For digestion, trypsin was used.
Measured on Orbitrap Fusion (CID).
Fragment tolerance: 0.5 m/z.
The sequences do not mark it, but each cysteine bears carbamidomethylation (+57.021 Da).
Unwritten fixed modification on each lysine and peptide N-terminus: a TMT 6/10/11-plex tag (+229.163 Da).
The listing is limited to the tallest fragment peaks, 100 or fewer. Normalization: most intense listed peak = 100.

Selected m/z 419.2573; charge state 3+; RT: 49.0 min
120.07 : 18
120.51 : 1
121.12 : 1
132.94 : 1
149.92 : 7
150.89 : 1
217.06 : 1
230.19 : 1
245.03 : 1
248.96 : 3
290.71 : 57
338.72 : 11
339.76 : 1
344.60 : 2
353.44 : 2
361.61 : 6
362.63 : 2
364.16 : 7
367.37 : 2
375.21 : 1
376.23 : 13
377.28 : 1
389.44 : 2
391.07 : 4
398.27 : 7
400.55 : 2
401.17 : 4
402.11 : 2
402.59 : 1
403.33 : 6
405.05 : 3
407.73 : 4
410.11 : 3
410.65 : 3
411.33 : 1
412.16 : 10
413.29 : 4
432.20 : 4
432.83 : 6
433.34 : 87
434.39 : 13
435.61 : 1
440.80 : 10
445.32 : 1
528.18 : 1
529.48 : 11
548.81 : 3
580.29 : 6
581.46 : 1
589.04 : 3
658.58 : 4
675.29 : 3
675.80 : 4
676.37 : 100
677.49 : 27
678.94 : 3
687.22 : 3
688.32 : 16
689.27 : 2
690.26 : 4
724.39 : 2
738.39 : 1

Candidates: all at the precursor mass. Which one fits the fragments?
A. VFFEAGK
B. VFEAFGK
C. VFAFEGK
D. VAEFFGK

Pick D, VAEFFGK. Matched b and y ions per candidate: 4 for A, 7 for B, 4 for C and 9 for D.

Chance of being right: 95%
Peak identities: [(676.37, "b4"), (433.34, "y2"), (290.71, "y3++"), (677.49, "b4 isotope"), (120.07, "immonium F"), (376.23, "y1"), (434.39, "y2 isotope"), (338.72, "b4++"), (529.48, "b3"), (412.16, "b5++"), (440.80, "b6++"), (364.16, "y4++"), (580.29, "y3"), (581.46, "y3 isotope"), (377.28, "y1 isotope")]